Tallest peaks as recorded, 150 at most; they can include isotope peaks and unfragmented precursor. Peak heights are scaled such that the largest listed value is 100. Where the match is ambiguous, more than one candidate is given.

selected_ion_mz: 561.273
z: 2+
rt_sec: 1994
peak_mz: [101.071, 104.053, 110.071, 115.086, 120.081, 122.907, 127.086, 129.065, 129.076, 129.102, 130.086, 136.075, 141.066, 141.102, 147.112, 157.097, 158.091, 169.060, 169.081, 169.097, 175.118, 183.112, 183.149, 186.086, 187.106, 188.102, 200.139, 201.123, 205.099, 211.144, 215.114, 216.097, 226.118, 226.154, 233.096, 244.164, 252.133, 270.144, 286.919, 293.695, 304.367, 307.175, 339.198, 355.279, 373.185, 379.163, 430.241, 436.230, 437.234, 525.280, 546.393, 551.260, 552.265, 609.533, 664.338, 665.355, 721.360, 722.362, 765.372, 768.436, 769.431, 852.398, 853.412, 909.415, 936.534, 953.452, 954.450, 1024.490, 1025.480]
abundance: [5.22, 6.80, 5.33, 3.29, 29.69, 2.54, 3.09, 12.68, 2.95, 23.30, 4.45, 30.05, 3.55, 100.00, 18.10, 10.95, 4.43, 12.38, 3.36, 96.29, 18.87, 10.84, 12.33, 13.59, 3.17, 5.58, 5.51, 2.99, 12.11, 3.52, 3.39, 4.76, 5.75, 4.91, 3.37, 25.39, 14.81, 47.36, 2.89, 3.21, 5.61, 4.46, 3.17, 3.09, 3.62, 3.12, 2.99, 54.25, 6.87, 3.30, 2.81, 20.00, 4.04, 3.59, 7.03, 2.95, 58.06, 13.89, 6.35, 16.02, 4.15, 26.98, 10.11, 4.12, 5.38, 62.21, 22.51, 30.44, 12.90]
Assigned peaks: 175.118 is y1+ +R, 436.230 is y4+ +GFG, 551.260 is y5+ +N(+0.98), 664.338 is y6+ +I, 721.360 is y7+ +G, 852.398 is y8+ +M, 953.452 is y9+ +T, 1024.490 is y10+ +A, 169.097 is b2+ +PA, 270.144 is b3+ +T, 158.091 is y1-NH3+, 215.114 is y2-NH3+, 252.133 is b3-H2O+, 141.102 is a2+, 205.099 is internal-TM-CO, 233.096 is internal-TM, 104.053 is imm(M), 120.081 is imm(F), 437.234 is y4+ isotope, 552.265 is y5+ isotope, 722.362 is y7+ isotope, 954.450 is y9+ isotope
Peptide: PATMGIN(+0.98)GFGR
Posterior probability: 99%
Modified residues: deamidation on N7
Formula: C48H76N14O15S
Monoisotopic mass: 1120.5335 Da
Bond coverage: 8 of 10
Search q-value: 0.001
Observed mass: 1120.531 Da

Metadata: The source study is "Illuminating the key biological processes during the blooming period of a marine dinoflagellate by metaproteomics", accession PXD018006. Source organism: Prorocentrum donghaiense. Sample details: material: cells (field phytoplankton); setting: coastal sea, dinoflagellate bloom area; extract: tryptic peptides, high-pH reversed-phase fraction. Enzyme: trypsin. The spectra come from Q Exactive HF, and fragmentation was by HCD.